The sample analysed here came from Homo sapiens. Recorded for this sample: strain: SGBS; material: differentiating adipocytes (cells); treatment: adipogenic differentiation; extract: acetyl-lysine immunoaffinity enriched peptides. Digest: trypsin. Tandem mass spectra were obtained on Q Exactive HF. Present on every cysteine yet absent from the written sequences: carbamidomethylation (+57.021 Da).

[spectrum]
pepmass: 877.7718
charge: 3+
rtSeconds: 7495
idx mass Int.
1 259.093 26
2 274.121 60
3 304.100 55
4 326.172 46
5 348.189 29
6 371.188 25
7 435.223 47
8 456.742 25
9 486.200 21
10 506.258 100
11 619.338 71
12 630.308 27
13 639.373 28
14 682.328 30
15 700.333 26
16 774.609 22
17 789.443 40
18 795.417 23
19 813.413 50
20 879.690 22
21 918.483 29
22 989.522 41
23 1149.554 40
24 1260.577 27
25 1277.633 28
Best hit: ICPVETLVEEAIQCAEK[Acetyl]IASNSK
Certainty: firm
Formula: C111H187N29O40S2 | Calculated monoisotopic mass: 2630.2932 Da | Precursor mass error: +0.2 ppm | Explained intensity: 84% | Source protein: Enoyl-CoA hydratase, mitochondrial (ECHS1, P30084) | Organism: Homo sapiens | Residues whose order the peaks leave open: I1-C2, P3-T6, V8-I12, N21-K23
Annotation:
int(EE)	259.093
b2	274.121
int(PVE)	326.172
y3	348.189
y4	435.223
int(CPVE)	486.200
y5	506.258
y6	619.338
y11-H2O²⁺	630.308
int(PVETLV)	639.373
b6-H2O	682.328
b6	700.333
y7	789.443
b7-H2O	795.417
b7	813.413
y8	918.483
y9	989.522
y10	1149.554
y11-NH3	1260.577
y11	1277.633